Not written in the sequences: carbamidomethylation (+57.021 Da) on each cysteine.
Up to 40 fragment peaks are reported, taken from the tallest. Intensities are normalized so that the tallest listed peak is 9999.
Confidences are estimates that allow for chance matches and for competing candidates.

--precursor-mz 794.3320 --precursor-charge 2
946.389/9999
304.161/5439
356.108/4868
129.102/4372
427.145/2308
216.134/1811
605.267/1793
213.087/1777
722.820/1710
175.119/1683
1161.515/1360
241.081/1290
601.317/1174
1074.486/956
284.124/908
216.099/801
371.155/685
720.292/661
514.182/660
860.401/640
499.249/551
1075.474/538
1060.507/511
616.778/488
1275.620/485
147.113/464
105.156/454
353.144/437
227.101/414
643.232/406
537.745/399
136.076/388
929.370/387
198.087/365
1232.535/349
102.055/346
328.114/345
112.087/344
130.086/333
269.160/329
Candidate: (fo)-DPDASKPEDWDER 90%
Elemental formula: C66H94N18O28
Bonds covered: 10 of 12
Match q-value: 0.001
Protein match: Calreticulin (CALR, P27797)
Organism: Homo sapiens
Neutral mass: 1586.649 Da
Order taken from the database: P7-E8, W10-D11
Assigned peaks: y7 (946.389), y2 (304.161), b3 (356.108), b4 (427.145), int SK (216.134), y4 (605.267), a2 (213.087), y12^2 (722.820), y1 (175.119), y9 (1161.515), b2 (241.081), y8 (1074.486), int PDA (284.124), int PDAS (371.155), y5 (720.292), b5 (514.182), int PDASK (499.249), y10^2 (616.778), int PE (227.101), int PEDWD (643.232), y8^2 (537.745), y7-NH3 (929.370), imm. E (102.055), a3 (328.114), imm. R-NH3 (112.087)

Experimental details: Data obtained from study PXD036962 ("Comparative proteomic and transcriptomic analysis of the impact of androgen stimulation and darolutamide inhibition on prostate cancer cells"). The biological material was derived from Homo sapiens. Sample details: strain: VCaP; material: prostate cancer cell line. Protease used: trypsin. Precursors were fragmented using HCD; instrument: Q Exactive Plus.